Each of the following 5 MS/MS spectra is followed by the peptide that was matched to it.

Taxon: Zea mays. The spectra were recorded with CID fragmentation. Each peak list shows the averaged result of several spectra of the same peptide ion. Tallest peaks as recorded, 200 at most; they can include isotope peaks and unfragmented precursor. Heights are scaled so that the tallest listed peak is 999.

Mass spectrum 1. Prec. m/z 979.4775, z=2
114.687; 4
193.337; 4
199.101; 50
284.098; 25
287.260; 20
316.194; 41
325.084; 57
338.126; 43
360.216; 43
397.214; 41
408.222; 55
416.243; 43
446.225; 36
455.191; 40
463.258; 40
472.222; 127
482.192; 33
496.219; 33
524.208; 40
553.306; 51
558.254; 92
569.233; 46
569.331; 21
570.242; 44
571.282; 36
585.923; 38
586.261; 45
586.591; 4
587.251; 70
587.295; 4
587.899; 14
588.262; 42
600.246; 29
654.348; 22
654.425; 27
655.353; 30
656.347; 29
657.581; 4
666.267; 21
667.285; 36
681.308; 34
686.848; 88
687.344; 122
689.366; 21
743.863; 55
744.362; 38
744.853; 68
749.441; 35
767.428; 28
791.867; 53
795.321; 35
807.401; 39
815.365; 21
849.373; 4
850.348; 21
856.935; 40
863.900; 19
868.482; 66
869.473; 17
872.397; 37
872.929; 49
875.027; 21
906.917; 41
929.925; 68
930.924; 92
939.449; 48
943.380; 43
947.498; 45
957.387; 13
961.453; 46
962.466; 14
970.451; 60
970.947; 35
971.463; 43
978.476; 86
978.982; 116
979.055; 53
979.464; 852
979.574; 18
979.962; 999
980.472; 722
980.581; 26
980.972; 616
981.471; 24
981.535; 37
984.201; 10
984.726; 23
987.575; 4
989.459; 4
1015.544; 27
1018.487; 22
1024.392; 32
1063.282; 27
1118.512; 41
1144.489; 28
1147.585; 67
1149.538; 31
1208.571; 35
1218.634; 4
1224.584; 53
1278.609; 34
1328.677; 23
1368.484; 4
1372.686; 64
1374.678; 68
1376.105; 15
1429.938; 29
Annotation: 416.243 is y4, 553.306 is y5 +H, 654.348 is y6 +T, 767.428 is y7 +L, 868.482 is y8 +T, 1015.544 is y9 +F, 1372.686 is y12 +PEM, 686.848 is y12++, 743.863 is y13++ +N, 872.397 is y15++ +AW, 929.925 is y16++ +D, 472.222 is b4, 586.261 is b5 +N, 943.380 is b8 +PEM, 749.441 is y7-H2O, 863.900 is y15-NH3++, 569.233 is b5-NH3, 666.267 is b6-NH3, 795.321 is b7-NH3, 558.254 is a5, 970.451 is precursor-H2O++, 979.464 is precursor++, 687.344 is y12++ M+1, 744.362 is y13++ M+1, 744.853 is y13++ M+2, 869.473 is y8 M+1, 970.947 is precursor-H2O++ M+1, 971.463 is precursor-H2O++ M+2, 979.962 is precursor++ M+1, 980.472 is precursor++ M+2, 980.972 is precursor++ M+3
Ranked matches: {"VDAWNPEMFTLTHTPAK": "99%"}

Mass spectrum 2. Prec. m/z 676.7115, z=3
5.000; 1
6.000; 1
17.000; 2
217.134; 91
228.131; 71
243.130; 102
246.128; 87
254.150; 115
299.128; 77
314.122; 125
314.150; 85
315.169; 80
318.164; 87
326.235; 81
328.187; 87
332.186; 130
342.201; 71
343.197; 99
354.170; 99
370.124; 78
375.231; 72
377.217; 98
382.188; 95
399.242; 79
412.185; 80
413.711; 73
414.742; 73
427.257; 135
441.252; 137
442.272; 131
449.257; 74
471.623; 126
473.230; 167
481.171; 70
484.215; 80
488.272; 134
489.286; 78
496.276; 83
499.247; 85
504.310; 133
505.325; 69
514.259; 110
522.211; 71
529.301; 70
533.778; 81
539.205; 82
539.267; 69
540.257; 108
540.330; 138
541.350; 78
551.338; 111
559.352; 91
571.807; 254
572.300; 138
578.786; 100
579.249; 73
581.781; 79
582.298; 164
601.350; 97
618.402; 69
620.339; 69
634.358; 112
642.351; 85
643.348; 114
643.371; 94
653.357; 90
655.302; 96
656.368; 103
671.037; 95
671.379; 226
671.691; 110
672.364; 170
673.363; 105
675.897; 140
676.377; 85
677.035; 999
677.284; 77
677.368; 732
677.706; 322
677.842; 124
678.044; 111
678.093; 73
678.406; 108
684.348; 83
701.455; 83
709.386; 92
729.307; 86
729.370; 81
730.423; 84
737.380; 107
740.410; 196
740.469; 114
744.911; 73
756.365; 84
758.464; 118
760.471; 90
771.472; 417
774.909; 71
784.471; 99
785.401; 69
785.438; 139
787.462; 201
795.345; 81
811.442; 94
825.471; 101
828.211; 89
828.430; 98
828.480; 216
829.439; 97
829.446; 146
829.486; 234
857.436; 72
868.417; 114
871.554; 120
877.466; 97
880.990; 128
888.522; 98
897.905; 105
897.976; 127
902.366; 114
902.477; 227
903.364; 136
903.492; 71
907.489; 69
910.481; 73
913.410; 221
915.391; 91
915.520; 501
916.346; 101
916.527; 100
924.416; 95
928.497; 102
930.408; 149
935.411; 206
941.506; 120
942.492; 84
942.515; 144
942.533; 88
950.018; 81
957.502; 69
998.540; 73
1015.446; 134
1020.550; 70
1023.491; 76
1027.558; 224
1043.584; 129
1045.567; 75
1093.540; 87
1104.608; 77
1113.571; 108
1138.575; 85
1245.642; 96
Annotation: 504.310 is y4, 771.472 is y7 +PGL, 828.480 is y8 +G, 414.742 is y8++, 915.520 is y9 +S, 1043.584 is y10 +Q, 744.911 is y14++, 328.187 is b3 +VVE, 427.257 is b4 +V, 540.330 is b5 +L, 671.379 is b6 +M, 784.471 is b7 +I, 1113.571 is b10 +NSQ, 811.442 is y8-NH3, 449.257 is y9-H2O++, 653.357 is b6-H2O, 671.037 is precursor-NH3+++, 916.527 is y9 M+1
Ranked matches: {"VVEVLMINSQSGPGLLFPK": "99%"}

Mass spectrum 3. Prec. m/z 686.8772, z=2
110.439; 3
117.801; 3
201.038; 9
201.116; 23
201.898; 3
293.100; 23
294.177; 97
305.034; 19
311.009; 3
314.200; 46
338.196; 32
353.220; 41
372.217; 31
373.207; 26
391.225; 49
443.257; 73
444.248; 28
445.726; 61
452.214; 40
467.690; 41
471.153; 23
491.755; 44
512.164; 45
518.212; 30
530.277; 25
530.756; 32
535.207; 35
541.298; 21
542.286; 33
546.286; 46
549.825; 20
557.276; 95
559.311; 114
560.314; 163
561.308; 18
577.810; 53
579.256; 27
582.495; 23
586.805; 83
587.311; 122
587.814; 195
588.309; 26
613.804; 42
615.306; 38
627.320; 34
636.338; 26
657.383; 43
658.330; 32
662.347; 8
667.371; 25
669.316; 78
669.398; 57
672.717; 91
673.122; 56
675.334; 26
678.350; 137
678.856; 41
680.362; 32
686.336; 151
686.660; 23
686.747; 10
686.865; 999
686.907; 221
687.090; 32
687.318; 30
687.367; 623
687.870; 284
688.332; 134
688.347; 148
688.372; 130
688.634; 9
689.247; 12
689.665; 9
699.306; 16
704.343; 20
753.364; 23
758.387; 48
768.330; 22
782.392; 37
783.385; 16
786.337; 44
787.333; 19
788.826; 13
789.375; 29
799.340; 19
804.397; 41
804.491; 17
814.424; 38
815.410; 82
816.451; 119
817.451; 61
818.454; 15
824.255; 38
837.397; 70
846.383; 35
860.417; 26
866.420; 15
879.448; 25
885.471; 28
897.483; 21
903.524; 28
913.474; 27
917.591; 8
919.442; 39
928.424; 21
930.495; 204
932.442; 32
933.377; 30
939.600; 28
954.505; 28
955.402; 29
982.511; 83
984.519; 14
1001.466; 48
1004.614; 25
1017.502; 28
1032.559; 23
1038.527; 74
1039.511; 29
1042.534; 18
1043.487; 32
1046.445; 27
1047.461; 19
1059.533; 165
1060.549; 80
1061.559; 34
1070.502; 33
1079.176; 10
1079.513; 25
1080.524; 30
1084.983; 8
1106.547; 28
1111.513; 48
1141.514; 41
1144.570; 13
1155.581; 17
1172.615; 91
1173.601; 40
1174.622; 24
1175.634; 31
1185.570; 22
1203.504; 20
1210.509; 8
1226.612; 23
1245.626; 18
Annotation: 294.177 is y2 +FK, 391.225 is y3 +P, 559.311 is y5 +PA, 816.451 is y7 +EK, 930.495 is y8 +N, 1059.533 is y9 +E, 530.277 is y9++, 1172.615 is y10 +L, 586.805 is y10++, 636.338 is y11++ +V, 201.116 is b2 +TV, 314.200 is b3 +L, 443.257 is b4 +E, 557.276 is b5 +N, 814.424 is b7 +EK, 982.511 is b9 +PA, 491.755 is b9++, 1079.513 is b10 +P, 1226.612 is b11 +F, 613.804 is b11++, 444.248 is y4-H2O, 542.286 is y5-NH3, 913.474 is y8-NH3, 1042.534 is y9-NH3, 1155.581 is y10-NH3, 577.810 is y10-H2O++, 627.320 is y11-H2O++, 669.316 is b6-NH3, 954.505 is a9, 678.350 is precursor-NH3++, 686.865 is precursor++, 678.856 is precursor-NH3++ M+1, 817.451 is y7 M+1, 818.454 is y7 M+2, 1060.549 is y9 M+1, 1061.559 is y9 M+2, 1080.524 is b10 M+1, 1173.601 is y10 M+1, 1174.622 is y10 M+2, 1175.634 is y10 M+3
Ranked matches: {"TVLENEKPAPFK": "99%"}

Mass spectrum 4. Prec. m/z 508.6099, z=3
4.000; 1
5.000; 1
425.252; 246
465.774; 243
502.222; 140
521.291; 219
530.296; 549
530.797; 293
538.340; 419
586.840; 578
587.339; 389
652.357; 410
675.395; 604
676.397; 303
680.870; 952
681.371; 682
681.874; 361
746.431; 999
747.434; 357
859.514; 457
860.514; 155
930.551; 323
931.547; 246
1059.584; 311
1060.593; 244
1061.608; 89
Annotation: 425.252 is y3 +IHR, 538.340 is y4 +L, 675.395 is y5 +H, 746.431 is y6 +A, 859.514 is y7 +I, 930.551 is y8 +A, 465.774 is y8++, 1059.584 is y9 +E, 530.296 is y9++, 586.840 is y10++ +I, 652.357 is y11++ +M, 680.870 is y12++ +G, 521.291 is y9-H2O++, 530.797 is y9++ M+1, 587.339 is y10++ M+1, 676.397 is y5 M+1, 681.371 is y12++ M+1, 681.874 is y12++ M+2, 747.434 is y6 M+1, 860.514 is y7 M+1, 931.547 is y8 M+1, 1060.593 is y9 M+1, 1061.608 is y9 M+2
Ranked matches: {"YGMIEAIAHLIHR": "99%"}

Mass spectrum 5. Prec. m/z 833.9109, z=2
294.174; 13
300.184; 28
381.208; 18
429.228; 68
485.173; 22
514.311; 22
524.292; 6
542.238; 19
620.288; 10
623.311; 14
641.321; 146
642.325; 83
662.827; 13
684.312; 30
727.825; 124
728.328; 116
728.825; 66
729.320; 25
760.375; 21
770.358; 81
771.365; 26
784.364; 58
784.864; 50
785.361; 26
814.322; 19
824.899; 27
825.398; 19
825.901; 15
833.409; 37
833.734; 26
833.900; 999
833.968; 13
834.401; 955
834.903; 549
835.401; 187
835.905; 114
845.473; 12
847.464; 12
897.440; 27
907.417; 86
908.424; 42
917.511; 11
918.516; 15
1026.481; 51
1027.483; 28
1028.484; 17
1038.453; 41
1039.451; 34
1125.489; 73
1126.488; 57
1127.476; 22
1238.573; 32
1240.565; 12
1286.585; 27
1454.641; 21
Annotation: 294.174 is y2 +FK, 381.208 is y3 +S, 641.321 is y5 +PY, 770.358 is y6 +E, 907.417 is y7 +H, 1038.453 is y8 +M, 1125.489 is y9 +S, 1238.573 is y10 +L, 684.312 is y11++ +E, 1454.641 is y12 +S, 727.825 is y12++, 784.364 is y13++ +L, 300.184 is b3 +VLS, 429.228 is b4 +E, 760.375 is b7 +LSM, 897.440 is b8 +H, 1026.481 is b9 +E, 1286.585 is b11 +PY, 623.311 is y5-H2O, 524.292 is b5-H2O, 824.899 is precursor-H2O++, 833.900 is precursor++, 485.173 is internal SMHE, 642.325 is y5 M+1, 728.328 is y12++ M+1, 728.825 is y12++ M+2, 729.320 is y12++ M+3, 771.365 is y6 M+1, 784.864 is y13++ M+1, 785.361 is y13++ M+2, 825.398 is precursor-H2O++ M+1, 825.901 is precursor-H2O++ M+2, 834.401 is precursor++ M+1, 834.903 is precursor++ M+2, 835.401 is precursor++ M+3, 908.424 is y7 M+1, 1027.483 is b9 M+1, 1028.484 is b9 M+2, 1039.451 is y8 M+1, 1126.488 is y9 M+1, 1127.476 is y9 M+2
Ranked matches: {"VLSELSMHEPYSFK": "99%"}